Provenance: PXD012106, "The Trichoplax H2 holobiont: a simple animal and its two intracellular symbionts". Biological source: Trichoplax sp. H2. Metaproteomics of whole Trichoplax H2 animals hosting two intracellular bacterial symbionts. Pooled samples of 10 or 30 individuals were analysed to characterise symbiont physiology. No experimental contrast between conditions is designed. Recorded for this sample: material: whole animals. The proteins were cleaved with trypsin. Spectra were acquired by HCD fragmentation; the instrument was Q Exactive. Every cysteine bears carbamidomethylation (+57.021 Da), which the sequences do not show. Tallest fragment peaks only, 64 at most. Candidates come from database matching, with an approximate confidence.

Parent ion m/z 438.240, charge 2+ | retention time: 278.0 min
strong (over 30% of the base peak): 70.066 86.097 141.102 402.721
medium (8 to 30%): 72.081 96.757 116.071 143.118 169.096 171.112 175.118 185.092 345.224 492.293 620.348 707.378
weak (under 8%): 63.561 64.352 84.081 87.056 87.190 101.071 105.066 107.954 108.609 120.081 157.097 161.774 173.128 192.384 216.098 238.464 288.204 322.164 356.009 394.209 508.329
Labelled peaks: y1 +R (175.118); y3 +AV (345.224); y4 +F (492.293); y5 +Q (620.348); y6 +S (707.378); y7²⁺ +P (402.721); b2 +AP (169.096); y7-NH3²⁺ (394.209); a2 (141.102); int(AV-CO) (143.118); int(PS-CO) (157.097); int(AV) (171.112); int(PS) (185.092); int(SQ) (216.098); immonium P (70.066); immonium V (72.081); immonium Q (101.071); immonium F (120.081)
Leading candidate: APSQFAVR, probability 0.99
Elemental formula: C39H62N12O11
Monoisotopic mass: 874.4661 Da
Share of listed intensity explained: 78%
Bonds covered: 6 of 7
Precursor neutral mass: 874.465 Da
Residues the ladder does not order: A6-V7